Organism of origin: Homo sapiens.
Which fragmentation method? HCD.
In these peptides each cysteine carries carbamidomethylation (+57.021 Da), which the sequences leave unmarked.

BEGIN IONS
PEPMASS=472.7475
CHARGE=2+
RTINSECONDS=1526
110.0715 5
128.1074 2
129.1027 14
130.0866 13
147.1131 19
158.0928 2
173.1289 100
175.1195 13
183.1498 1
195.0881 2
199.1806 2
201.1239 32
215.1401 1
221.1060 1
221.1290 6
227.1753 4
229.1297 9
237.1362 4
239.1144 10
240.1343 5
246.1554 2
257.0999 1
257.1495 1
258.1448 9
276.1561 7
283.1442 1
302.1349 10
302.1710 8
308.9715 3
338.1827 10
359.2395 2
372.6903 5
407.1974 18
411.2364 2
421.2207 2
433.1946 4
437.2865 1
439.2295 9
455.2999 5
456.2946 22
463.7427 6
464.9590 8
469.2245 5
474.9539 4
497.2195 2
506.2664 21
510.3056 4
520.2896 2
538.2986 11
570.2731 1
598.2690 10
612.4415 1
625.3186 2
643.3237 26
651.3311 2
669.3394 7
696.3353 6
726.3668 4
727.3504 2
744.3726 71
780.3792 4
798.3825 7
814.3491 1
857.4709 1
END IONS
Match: SLTHVMEK, 99%
Modifications: none
Calculated mass: 943.4797 Da
Explained intensity: 77%
Cleavages seen: 6 of 7
Protein: Protein zyg-11 homolog B (ZYG11B, Q9C0D3)
Residues: 350-357
Species: Homo sapiens
Assignments: 147.11: y1, 276.16: y2, 407.20: y3, 506.27: y4, 643.32: y5, 744.37: y6, 372.69: y6(2+), 201.12: b2, 302.17: b3, 439.23: b4, 538.30: b5, 669.34: b6, 798.38: b7, 129.10: y1-H2O, 130.09: y1-NH3, 258.14: y2-H2O, 625.32: y5-H2O, 726.37: y6-H2O, 727.35: y6-NH3, 421.22: b4-H2O, 520.29: b5-H2O, 651.33: b6-H2O, 780.38: b7-H2O, 173.13: a2, 411.24: a4, 510.31: a5, 463.74: precursor-H2O(2+), 215.14: internal-LT, 221.11: internal-TH-H2O, 237.14: internal-HV, 239.11: internal-TH, 338.18: internal-THV, 469.22: internal-THVM, 497.22: internal-HVME, 110.07: H immonium